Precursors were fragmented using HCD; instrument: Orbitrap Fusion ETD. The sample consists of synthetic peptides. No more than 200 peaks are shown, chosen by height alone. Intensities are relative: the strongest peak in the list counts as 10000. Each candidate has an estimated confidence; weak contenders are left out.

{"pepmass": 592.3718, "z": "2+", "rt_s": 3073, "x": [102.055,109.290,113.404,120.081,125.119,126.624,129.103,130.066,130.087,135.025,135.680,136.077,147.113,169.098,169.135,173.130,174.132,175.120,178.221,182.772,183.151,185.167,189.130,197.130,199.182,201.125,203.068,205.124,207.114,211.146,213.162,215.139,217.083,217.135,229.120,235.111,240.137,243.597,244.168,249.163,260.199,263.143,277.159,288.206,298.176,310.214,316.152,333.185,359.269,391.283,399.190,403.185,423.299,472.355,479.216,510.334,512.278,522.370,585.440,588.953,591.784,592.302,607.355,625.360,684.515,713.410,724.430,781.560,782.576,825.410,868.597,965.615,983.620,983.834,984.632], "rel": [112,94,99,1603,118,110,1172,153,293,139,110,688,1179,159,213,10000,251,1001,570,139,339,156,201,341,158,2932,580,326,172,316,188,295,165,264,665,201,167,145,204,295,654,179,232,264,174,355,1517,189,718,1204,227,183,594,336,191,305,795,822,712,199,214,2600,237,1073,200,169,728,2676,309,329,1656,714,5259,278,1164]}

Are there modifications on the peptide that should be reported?
No modifications to list.

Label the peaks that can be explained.
147.113 (y1), 260.199 (y2), 359.269 (y3), 472.355 (y4), 585.440 (y5), 684.515 (y6), 781.560 (y7), 391.283 (y7(2+)), 868.597 (y8), 983.620 (y9), 201.125 (b2), 316.152 (b3), 403.185 (b4), 129.103 (y1-H2O), 130.087 (y1-NH3), 965.615 (y9-H2O), 173.130 (a2), 169.135 (int. PV-CO), 185.167 (int. VL-CO), 197.130 (int. PV), 203.068 (int. DS), 213.162 (int. VL), 229.120 (int. LD), 310.214 (int. PVL), 399.190 (int. DSPV), 423.299 (int. PVLL), 522.370 (int. PVLLV), 174.132 (a2 isotope), 782.576 (y7 isotope), 984.632 (y9 isotope)

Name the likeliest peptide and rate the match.
SLDSPVLLVIK (99%)

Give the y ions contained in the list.
y1, y2, y3, y4, y5, y6, y7, y8 and y9.

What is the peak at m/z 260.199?
m/z 260.199 corresponds to y2, i.e. the last 2 residues (IK), charge 1+.

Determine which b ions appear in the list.
b2, b3 and b4.

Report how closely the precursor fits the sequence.
The calculated m/z equals 592.3685; accordingly, the error equals +5.6 ppm.